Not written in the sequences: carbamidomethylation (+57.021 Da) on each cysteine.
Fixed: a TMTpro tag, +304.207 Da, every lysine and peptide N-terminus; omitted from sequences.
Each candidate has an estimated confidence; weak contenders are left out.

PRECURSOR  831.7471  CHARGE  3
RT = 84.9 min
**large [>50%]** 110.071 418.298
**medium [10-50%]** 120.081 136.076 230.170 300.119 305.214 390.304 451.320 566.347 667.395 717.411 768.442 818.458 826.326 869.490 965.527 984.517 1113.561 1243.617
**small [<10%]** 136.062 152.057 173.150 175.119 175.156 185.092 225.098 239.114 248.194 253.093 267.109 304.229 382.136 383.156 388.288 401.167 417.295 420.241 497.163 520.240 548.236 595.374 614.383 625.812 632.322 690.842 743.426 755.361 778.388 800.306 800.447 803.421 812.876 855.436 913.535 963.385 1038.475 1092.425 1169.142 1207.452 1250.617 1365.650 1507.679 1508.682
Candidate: IPSDTFYDHEDTTTDK (prob. 99%)
Mods: only the fixed ones | Elemental formula: C97[13C]14H167N21[15N]4O39 | Share of listed intensity explained: 76% | Protein match: Dystroglycan 1 (DAG1, Q14118) | Species: Homo sapiens | Residues whose order the peaks leave open: P2-D4
Fragment ions: {"110.071": "immonium H", "120.081": "immonium F", "136.076": "immonium Y", "185.092": "PS internal", "225.098": "DH-CO internal", "239.114": "HE-CO internal", "253.093": "DH internal", "267.109": "HE internal", "300.119": "PSD internal", "305.214": "cleaved tag", "382.136": "DHE internal", "390.304": "a1", "401.167": "PSDT internal", "418.298": "b1", "451.320": "y1", "497.163": "DHED internal", "548.236": "PSDTF internal", "566.347": "y2", "625.812": "y8^2+", "667.395": "y3", "690.842": "b9^2+", "717.411": "b4", "755.361": "b10^2+", "768.442": "y4", "800.447": "b5-H2O", "812.876": "b11^2+", "818.458": "b5", "869.490": "y5", "965.527": "b6", "984.517": "y6", "1038.475": "y15^2+", "1113.561": "y7", "1243.617": "b8", "1250.617": "y8", "1365.650": "y9"}

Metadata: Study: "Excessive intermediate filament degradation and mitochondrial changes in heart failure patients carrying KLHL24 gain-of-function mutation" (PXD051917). This sample is of Homo sapiens origin. Digestion: trypsin. The instrument was Orbitrap Exploris 480, and the fragmentation method was HCD.